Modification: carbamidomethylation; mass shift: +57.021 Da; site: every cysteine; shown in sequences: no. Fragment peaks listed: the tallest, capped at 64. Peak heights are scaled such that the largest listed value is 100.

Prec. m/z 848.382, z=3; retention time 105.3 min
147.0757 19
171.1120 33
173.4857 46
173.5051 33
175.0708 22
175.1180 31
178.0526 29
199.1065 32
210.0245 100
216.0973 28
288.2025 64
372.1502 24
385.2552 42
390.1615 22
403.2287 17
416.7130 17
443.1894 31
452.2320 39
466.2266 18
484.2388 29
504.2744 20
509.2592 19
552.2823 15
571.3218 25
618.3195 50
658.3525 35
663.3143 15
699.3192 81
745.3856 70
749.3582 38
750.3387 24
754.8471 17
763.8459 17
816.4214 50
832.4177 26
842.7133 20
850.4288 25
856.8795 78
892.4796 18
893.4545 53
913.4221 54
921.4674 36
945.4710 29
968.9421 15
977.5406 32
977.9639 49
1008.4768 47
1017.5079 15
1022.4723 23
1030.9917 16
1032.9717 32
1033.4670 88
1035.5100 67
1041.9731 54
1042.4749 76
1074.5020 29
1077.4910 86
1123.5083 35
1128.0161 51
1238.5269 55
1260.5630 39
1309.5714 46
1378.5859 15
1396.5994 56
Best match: SSNTAQEIWEHGEEEASSGEPLR, firm, 99%
PTMs: none
Elemental formula: C105H159N31O43
Calculated monoisotopic mass: 2542.1208 Da
Cleavages seen: 18 of 22
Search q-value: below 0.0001
Protein match: Apolipoprotein B receptor (Apobr, Q8VBT6)
Residues: 143-165
Observed mass: 2542.124 Da
Peaks accounted for:
ion	m/z
a2	147.0757
b2	175.0708
y1	175.1180
NT internal	216.0973
y2	288.2025
b4-H2O	372.1502
y3	385.2552
b4	390.1615
b5-H2O	443.1894
y5	571.3218
y6	658.3525
y13++	699.3192
y7	745.3856
y14++	763.8459
y8	816.4214
p-NH3+++	842.7133
y15++	856.8795
y16++	913.4221
y9	945.4710
y17-H2O++	968.9421
y18-H2O++	1032.9717
y18-NH3++	1033.4670
y18++	1041.9731
y18++ isotope	1042.4749
y10	1074.5020
y19++	1077.4910
y20++	1128.0161
y12	1260.5630
Likely also present: TPPSTPPATANLSADDDFQNTDLR (3+), giving b2 199.1065, y3 403.2287, b5 484.2388, y4 504.2744, y5 618.3195, b9 850.4288, b10 921.4674, y8 1008.4768, b11 1035.5100, y9 1123.5083, y10 1238.5269, y11 1309.5714, y12 1396.5994

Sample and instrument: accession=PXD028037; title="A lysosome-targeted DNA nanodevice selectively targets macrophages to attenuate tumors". The analysed material came from Mus musculus. Digestion enzyme: trypsin. Note that the data were acquired on Orbitrap Fusion Lumos with HCD fragmentation.